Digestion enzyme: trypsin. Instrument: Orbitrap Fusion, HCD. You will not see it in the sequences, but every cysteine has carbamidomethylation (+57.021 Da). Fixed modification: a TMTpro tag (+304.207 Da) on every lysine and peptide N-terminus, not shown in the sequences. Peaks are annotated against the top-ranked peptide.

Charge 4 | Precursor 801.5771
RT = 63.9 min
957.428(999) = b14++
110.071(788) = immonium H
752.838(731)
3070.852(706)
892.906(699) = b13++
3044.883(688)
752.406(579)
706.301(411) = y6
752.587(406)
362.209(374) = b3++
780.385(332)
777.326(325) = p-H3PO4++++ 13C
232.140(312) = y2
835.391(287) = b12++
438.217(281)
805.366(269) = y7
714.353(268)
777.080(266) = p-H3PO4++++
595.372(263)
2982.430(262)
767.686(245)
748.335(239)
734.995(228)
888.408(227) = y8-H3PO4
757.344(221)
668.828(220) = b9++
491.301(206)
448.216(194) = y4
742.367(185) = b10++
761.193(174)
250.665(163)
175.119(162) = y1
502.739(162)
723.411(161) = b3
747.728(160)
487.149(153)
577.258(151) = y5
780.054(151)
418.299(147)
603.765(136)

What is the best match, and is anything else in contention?
FRDPGSENEFADDEHS(+79.97)T(+79.97)VEESEGR
Est. probability: 99%

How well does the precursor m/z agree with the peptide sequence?
Error in ppm: +2.1 (calculated m/z 801.5754).

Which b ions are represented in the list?
b3, b9, b10, b12, b13 and b14.

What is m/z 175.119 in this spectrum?
At m/z 175.119: y1, corresponding to the last residue (R), charge 1+.